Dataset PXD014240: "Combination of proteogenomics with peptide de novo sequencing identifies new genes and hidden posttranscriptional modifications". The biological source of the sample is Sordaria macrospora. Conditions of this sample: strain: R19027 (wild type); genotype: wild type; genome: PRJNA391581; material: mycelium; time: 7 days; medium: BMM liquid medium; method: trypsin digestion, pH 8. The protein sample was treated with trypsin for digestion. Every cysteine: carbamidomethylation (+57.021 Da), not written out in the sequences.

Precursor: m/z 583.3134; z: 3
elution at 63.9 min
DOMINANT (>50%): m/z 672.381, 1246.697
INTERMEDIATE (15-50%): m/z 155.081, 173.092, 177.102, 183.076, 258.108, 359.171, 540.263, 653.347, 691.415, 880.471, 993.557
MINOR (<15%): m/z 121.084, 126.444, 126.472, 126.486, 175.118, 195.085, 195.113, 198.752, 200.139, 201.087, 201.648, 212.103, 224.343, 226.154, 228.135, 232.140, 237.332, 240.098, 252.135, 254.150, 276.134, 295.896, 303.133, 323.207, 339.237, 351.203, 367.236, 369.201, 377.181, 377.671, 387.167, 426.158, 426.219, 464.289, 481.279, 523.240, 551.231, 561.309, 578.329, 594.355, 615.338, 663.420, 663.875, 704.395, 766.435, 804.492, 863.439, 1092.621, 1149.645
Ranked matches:
#1 EAGFPPGVINIINGHGR - 0.99
Mods: none
Monoisotopic mass: 1746.9166 Da
Explained intensity: 80%
Source protein: aldehyde dehydrogenase (NAD(+)) (SMACR_06449, A0A8S8ZH80)
Neutral mass: 1746.918 Da
Ion assignments: {"155.081": "int. PG", "173.092": "a2+", "175.118": "y1+", "183.076": "b2-H2O+", "195.085": "int. GH", "195.113": "int. PP", "200.139": "int. IN-CO", "201.087": "b2+", "228.135": "int. IN", "232.140": "y2+", "240.098": "b3-H2O+", "252.135": "int. PPG", "254.150": "int. PGV", "258.108": "b3+", "276.134": "int. AGF", "351.203": "int. PPGV", "367.236": "int. PGVI", "369.201": "y3+", "387.167": "b4-H2O+", "426.219": "y4+", "464.289": "int. PPGVI", "481.279": "int. PGVIN", "523.240": "y5-NH3+", "540.263": "y5+", "578.329": "int. PPGVIN", "615.338": "y12-NH3++", "653.347": "y6+", "663.875": "y13-NH3++", "672.381": "y13++", "766.435": "y7+", "863.439": "y8-NH3+", "880.471": "y8+", "993.557": "y9+", "1092.621": "y10+", "1149.645": "y11+", "1246.697": "y12+"}